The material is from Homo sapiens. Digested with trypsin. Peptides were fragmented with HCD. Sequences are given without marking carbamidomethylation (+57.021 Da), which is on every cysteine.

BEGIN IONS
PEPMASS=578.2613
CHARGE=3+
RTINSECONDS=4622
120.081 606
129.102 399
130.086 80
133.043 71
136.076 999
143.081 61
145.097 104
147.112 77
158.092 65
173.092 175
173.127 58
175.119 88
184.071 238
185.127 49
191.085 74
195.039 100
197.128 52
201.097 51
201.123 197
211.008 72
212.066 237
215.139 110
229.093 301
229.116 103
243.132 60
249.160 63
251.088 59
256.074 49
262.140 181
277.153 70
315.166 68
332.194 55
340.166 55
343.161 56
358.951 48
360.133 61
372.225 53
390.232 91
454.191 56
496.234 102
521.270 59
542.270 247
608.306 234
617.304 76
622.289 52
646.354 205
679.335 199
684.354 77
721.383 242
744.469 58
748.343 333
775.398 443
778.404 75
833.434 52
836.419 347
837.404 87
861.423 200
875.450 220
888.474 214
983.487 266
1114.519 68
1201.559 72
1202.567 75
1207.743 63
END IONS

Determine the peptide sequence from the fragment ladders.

Precursor: m/z 578.2613; charge: 3+; neutral mass: 1731.762 Da.

y series | from C-terminus | start H2O + H+ (19.018):
y1 147.112: +128.094 = K
y2 262.140: +115.028 = D
y3 390.232: +128.092 = K
y4 521.270: +131.038 = M
y5 608.306: +87.036 = S
y6 721.383: +113.077 = L/I
y7 836.419: +115.036 = D
y8 983.487: +147.068 = F
y9 1114.519: +131.032 = M
y10 1201.559: +87.040 = S
Taking the last y ion from MH+ leaves 531.21 = an unresolved gap

b ladder from the N-terminus, baseline proton = 1.007:
b2 229.093: +228.086 = a gap (could be M + P, or N + N, in either order)
b3 360.133: +131.040 = M

The complement of y 1201.559 lies 172.08 from b 360.133: a gap (could be A + T, in either order)

Together the steps give <gap 228.086>M<gap 172.08>SMFDLSMKDK, with each open stretch written as its mass. Leu and Ile weigh the same, so both are written L.

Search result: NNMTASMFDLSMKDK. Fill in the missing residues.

228.086: NN, 228.086 by calculation
172.08: TA, 172.085 by calculation
Calculated mass 1731.763 Da; observed 1731.762 Da.

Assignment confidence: confident, 99%
Annotated peaks:
immonium F	120.081
y1-H2O	129.102
y1-NH3	130.086
y1	147.112
a2	201.097
b2-NH3	212.066
b2	229.093
y2	262.140
b3	360.133
y3-H2O	372.225
y3	390.232
y4	521.270
y5	608.306
y6	721.383
y7	836.419
y8	983.487
y9	1114.519
y10	1201.559
y10 isotope	1202.567